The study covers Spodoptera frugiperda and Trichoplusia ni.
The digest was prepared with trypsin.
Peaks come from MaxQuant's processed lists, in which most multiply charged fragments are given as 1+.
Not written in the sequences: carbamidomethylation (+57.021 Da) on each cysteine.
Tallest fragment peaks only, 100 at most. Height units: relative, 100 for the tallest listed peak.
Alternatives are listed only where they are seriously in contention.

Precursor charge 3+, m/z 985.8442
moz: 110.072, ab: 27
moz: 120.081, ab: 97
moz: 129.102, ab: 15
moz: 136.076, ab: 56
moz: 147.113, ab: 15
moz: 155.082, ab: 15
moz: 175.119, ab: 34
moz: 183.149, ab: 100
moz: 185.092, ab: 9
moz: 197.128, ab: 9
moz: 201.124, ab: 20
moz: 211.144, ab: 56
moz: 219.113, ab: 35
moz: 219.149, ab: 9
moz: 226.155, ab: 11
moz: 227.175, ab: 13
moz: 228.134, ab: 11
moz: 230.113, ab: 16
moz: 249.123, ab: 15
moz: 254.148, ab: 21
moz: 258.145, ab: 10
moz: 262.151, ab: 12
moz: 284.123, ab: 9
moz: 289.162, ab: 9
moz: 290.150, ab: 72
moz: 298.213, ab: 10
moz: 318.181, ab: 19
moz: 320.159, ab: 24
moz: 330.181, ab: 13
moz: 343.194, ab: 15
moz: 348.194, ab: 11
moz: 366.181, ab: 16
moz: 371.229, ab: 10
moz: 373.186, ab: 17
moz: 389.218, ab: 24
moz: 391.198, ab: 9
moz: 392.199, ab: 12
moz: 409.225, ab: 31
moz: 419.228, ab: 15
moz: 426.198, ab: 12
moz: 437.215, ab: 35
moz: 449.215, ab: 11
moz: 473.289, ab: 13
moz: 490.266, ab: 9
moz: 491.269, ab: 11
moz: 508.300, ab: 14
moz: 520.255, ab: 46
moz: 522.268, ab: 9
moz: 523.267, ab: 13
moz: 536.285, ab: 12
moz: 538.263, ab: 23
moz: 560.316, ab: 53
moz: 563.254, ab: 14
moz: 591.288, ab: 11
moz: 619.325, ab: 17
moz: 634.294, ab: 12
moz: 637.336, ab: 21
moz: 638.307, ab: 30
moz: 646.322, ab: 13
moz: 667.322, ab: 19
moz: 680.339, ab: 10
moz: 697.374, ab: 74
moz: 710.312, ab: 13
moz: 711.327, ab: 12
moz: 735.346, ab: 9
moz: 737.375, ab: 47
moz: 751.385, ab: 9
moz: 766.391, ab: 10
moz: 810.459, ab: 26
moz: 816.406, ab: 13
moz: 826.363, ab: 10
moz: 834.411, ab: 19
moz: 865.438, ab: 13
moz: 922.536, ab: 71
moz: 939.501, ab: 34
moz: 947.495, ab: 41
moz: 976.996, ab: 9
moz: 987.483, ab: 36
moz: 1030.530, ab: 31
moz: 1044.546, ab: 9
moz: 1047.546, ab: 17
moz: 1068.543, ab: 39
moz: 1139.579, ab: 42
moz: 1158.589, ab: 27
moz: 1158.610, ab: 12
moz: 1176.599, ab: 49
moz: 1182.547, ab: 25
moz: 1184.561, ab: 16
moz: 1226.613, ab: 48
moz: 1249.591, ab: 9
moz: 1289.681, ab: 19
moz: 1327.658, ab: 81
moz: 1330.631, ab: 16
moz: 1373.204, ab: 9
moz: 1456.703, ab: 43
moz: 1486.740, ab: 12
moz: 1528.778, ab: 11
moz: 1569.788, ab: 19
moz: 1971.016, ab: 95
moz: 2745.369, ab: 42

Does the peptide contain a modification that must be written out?
The answer is no.

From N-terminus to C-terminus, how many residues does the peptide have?
It has 28 residues.

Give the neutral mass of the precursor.
The m/z less the proton mass (1.00728), all multiplied by 3, is 2954.511 Da.

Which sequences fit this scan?
1) PLPGVGDHATVLTQLETSAEEIHSALNR, confident, 98%

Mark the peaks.
mz,ion
110.072,imm(H)
175.119,y1
183.149,a2
211.144,b2
254.148,internal PGV
289.162,y2
426.198,internal PGVGD
560.316,y5
563.254,internal PGVGDH
697.374,y6
810.459,y7
939.501,y8
947.495,y17-H2O++
1044.546,b11
1047.546,y19-H2O++
1068.543,y9
1139.579,y10
1226.613,y11
1327.658,y12
1373.204,y26++
1456.703,y13
1569.788,y14
2745.369,y26

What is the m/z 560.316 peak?
m/z 560.316 is due to y5, that is, the last 5 residues (SALNR), charge 1+.

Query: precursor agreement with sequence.
Calculated m/z 985.8439 implies an error of +0.3 ppm.

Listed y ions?
y1, y2, y5, y6, y7, y8, y9, y10, y11, y12, y13, y14 and y26.

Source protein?
SFRICE_014899 (LOC118269838, A0A2H1V1H3, Spodoptera frugiperda), residues 121 to 148.